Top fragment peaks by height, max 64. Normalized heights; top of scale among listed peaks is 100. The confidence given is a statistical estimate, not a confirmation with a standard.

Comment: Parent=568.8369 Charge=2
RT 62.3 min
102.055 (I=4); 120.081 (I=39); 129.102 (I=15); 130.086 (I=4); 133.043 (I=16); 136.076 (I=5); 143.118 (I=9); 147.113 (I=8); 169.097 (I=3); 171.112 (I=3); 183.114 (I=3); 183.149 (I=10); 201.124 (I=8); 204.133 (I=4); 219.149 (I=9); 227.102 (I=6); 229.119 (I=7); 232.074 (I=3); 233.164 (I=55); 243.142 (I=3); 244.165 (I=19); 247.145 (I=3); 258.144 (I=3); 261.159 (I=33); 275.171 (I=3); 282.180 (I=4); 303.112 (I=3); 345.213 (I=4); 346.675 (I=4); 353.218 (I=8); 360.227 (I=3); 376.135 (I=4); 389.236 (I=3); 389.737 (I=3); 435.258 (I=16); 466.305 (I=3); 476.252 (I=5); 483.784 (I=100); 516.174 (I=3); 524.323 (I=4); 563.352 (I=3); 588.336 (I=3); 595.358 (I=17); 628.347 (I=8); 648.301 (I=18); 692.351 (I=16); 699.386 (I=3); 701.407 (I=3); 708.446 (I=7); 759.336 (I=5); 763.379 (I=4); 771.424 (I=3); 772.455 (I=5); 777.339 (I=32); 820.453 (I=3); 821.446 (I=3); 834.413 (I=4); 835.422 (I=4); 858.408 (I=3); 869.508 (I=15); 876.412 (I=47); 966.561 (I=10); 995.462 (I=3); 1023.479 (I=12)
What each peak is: {"y1 +K": 147.11, "y2 +Q": 275.17, "y5 +AIE": 588.34, "y7 +AI": 772.46, "y8 +P": 869.51, "y8^2": 435.26, "y9 +P": 966.56, "y9^2": 483.78, "b2 +GI": 171.11, "y1-H2O": 129.10, "y1-NH3": 130.09, "y2-NH3": 258.14, "a2": 143.12, "int PAI": 282.18, "int PAIA": 353.22, "int PAIAI": 466.31, "int PPAIAI": 563.35, "immonium E": 102.06}
Candidate peptides:
- GIPPAIAIEQK, probability 99%
Modifications: none | Molecular formula: C52H89N13O15 | Mass error: -0.8 ppm | Intensity explained: 32% | Bond coverage: 6 of 10 | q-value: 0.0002 | Stretches of unproven order: G1-I2, A5-I6, A7-E9
Likely interfering peptide: LFVEGDMTPK, 2+, precursor 568.79. Ions: y2 244.17, b2 261.16, y3 345.21, b3 360.23, y4 476.25, y6 648.30, y7 777.34, y8 876.41, y9 1023.48

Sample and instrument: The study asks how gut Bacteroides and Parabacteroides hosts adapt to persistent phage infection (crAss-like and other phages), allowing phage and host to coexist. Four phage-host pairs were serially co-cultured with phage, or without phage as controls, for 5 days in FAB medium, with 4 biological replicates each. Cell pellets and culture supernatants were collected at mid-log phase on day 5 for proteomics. Peptides were generated by digestion with trypsin. Spectra from Orbitrap Exploris 480, fragmentation method HCD.